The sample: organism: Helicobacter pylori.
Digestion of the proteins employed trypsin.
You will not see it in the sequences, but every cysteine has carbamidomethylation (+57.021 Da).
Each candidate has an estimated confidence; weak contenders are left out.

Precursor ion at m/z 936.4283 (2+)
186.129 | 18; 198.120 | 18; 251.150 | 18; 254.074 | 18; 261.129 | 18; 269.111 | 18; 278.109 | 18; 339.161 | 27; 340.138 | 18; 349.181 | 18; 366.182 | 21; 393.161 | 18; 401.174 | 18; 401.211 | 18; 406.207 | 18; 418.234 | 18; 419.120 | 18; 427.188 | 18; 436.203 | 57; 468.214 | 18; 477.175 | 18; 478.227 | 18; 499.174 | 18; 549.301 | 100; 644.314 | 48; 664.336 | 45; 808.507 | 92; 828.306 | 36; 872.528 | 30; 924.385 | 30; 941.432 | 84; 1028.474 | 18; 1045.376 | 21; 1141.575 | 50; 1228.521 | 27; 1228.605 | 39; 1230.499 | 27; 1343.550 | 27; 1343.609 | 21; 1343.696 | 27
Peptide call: KGTNQDSSINYDSSSRL
Match confidence: high
PTMs: none; Monoisotopic mass: 1870.8657 Da; Error: -12.6 ppm; Matched intensity: 30%; Backbone bonds with an ion: 6 of 16; Measured neutral mass: 1870.842 Da
Annotated peaks:
186.129 | 18 (?); 198.120 | 18 (?); 251.150 | 18 (?); 254.074 | 18 (?); 261.129 | 18 (?); 269.111 | 18 (?); 278.109 | 18 (?); 339.161 | 27 (?); 340.138 | 18 (?); 349.181 | 18 (?); 366.182 | 21 (?); 393.161 | 18 (?); 401.174 | 18 (b8-NH3++); 401.211 | 18 (b4); 406.207 | 18 (?); 418.234 | 18 (?); 419.120 | 18 (?); 427.188 | 18 (?); 436.203 | 57 (?); 468.214 | 18 (?); 477.175 | 18 (?); 478.227 | 18 (internal-SINY); 499.174 | 18 (?); 549.301 | 100 (y5); 644.314 | 48 (?); 664.336 | 45 (y6); 808.507 | 92 (?); 828.306 | 36 (?); 872.528 | 30 (?); 924.385 | 30 (?); 941.432 | 84 (y8); 1028.474 | 18 (b10-NH3); 1045.376 | 21 (?); 1141.575 | 50 (?); 1228.521 | 27 (?); 1228.605 | 39 (y11); 1230.499 | 27 (?); 1343.550 | 27 (?); 1343.609 | 21 (y12); 1343.696 | 27 (?)